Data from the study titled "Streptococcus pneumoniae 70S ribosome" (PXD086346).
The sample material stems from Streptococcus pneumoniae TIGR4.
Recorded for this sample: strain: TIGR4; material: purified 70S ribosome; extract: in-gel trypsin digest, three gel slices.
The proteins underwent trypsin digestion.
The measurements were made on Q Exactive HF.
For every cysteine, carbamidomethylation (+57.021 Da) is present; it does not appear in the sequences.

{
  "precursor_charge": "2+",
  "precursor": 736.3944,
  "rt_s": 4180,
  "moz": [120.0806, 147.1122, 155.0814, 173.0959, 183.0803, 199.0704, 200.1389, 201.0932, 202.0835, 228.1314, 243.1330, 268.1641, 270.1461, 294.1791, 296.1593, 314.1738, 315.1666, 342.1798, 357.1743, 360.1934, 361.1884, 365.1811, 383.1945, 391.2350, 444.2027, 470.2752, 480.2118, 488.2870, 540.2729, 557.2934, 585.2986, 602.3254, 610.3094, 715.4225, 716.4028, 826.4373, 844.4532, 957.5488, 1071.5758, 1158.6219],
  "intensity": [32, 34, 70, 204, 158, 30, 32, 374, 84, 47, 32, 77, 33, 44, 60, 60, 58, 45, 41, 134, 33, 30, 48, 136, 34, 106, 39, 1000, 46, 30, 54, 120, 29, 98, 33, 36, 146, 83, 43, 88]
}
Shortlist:
1) EAISNLELNPPFK	0.99
Chemical formula: C67H106N16O21 | Monoisotopic mass: 1470.7718 Da | Intensity explained: 64% | Source protein: DNA-directed RNA polymerase subunit beta' (rpoC, Q97NQ8) | Location: 604-616 | Taxon: Streptococcus pneumoniae | Observed mass: 1470.774 Da
Peak identities: [(147.1122, "y1"), (294.1791, "y2"), (391.2350, "y3"), (488.2870, "y4"), (602.3254, "y5"), (715.4225, "y6"), (844.4532, "y7"), (957.5488, "y8"), (1071.5758, "y9"), (1158.6219, "y10"), (314.1738, "b3"), (585.2986, "y5-NH3"), (826.4373, "y7-H2O"), (470.2752, "y8-H2O++"), (296.1593, "b3-H2O"), (383.1945, "b4-H2O"), (610.3094, "b6-H2O"), (202.0835, "internal SN"), (243.1330, "internal LE"), (315.1666, "internal ISN"), (342.1798, "internal PPF"), (357.1743, "internal NLE"), (120.0806, "immonium F")]